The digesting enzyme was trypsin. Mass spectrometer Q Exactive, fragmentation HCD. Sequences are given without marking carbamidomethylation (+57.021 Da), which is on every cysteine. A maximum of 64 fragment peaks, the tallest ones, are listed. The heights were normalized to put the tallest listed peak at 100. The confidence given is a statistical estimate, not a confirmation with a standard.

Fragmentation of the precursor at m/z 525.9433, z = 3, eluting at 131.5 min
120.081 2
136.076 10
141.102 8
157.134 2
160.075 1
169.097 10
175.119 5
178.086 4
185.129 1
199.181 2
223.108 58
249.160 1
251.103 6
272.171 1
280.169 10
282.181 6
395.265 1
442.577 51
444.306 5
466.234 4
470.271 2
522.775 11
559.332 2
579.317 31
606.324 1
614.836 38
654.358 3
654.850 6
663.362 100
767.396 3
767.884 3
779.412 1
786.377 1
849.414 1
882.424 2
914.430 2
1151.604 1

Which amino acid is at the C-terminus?
Arginine [R].

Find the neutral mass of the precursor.
The expression (m/z − 1.00728) × 3 evaluates to 1574.808 Da.

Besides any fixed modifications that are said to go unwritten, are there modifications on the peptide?
No, none.

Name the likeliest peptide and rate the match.
SYPALLQEDDRIR
Est. probability: 99%

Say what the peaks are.
175.119 → y1
444.306 → y3
559.332 → y4
280.169 → y4 2+
466.234 → y7 2+
522.775 → y8 2+
579.317 → y9 2+
614.836 → y10 2+
663.362 → y11 2+
442.577 → y11 3+
251.103 → b2
786.377 → y6-NH3
914.430 → y7-NH3
606.324 → y10-NH3 2+
654.358 → y11-H2O 2+
654.850 → y11-NH3 2+
223.108 → a2
141.102 → int. PA-CO
157.134 → int. AL-CO
169.097 → int. PA
185.129 → int. AL
282.181 → int. PAL
395.265 → int. PALL
136.076 → imm. Y